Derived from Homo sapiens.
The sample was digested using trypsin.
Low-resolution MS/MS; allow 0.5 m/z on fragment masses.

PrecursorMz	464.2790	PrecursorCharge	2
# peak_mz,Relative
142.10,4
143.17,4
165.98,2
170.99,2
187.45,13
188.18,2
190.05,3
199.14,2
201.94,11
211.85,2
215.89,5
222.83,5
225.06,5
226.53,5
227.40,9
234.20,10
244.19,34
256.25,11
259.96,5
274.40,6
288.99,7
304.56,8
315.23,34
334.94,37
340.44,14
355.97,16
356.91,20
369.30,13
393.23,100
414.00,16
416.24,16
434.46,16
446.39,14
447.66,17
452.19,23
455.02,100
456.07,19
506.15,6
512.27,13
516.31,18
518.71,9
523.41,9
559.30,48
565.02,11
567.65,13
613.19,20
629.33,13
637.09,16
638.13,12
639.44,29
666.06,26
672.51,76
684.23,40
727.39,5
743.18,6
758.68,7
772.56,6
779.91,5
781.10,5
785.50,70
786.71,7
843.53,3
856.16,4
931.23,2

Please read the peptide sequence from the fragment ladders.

Precursor record: m/z 464.2790 | charge 2+ | neutral mass 926.543 Da.

Beginning at water plus a proton (19.018), read the y ions from the C-terminus:
y2 244.19: +225.17 = a gap that fits K/Q + P (order open)
y3 315.23: +71.04 = A
y4 416.24: +101.01 = T
y(n) 559.30: +143.06 = an unresolved gap
y(n) 672.51: +113.21 = L/I
y(n) 785.50: +112.99 = L/I
Remainder from the last y ion to MH+: 142.05 = a gap consistent with A + A

b ladder from the N-terminus, baseline proton = 1.007:
b(n) 256.25: +255.24 = a gap that fits R + V (order open)
b(n) 369.30: +113.05 = L/I
b(n) 512.27: +142.97 = an unresolved gap

Combined: <142.05>LL<142.97>TA<225.17>. These steps give only the mass of each gap. I and L are not distinguished.

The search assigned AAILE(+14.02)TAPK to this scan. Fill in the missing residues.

AA weighs 142.074, for the gap of 142.05.
E(+14.02) weighs 143.058, for the gap of 142.97.
PK weighs 225.148, for the gap of 225.17.
Calculated mass 926.544 Da; observed 926.543 Da.

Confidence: 90%
Labelled peaks: y(2) at 244.19, b(3) at 256.25, y(3) at 315.23, b(4) at 369.30, y(7)^2+ at 393.23, y(4) at 416.24, prec-H2O^2+ at 455.02, b(5) at 512.27, y(5) at 559.30, y(6) at 672.51, y(7) at 785.50